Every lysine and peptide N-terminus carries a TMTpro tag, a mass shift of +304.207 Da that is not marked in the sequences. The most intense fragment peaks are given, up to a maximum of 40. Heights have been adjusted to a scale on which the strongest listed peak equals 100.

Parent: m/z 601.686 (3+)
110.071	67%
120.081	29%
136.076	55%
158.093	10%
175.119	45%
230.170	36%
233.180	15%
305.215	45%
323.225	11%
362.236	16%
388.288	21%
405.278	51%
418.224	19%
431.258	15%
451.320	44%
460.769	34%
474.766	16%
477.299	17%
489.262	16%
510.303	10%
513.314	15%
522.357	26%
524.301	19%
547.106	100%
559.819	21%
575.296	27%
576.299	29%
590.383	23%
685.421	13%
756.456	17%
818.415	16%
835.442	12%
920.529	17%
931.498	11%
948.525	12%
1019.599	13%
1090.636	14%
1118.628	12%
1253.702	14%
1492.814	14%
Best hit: RMENLVAYAK (prob. 99%)
Modifications: only the fixed ones; Calculated monoisotopic mass: 1802.0370 Da; Explained intensity: 37%; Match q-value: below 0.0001; Taxon: Homo sapiens; Measured neutral mass: 1802.036 Da; Residues the ladder does not order: R1-N4
Peak assignments: imm(Y) = 136.08 | cleaved tag = 305.22 | y1+ = 451.32 | y2+ = 522.36 | b7++ = 559.82 | b6++ = 524.30 | b4++ = 418.22 | y4+ = 756.46 | a5+ = 920.53 | b5++ = 474.77 | b4-NH3+ = 818.42 | a7+ = 1090.64 | y3+ = 685.42 | b4+ = 835.44 | b7+ = 1118.63 | b5+ = 948.53 | b5-NH3+ = 931.50

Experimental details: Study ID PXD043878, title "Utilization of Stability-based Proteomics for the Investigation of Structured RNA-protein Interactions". Taxonomy: Homo sapiens. Sample conditions: strain: LNCaP; material: nuclear lysate. Protein digestion was performed with trypsin. Mass spectrometer Orbitrap Exploris 480, fragmentation HCD.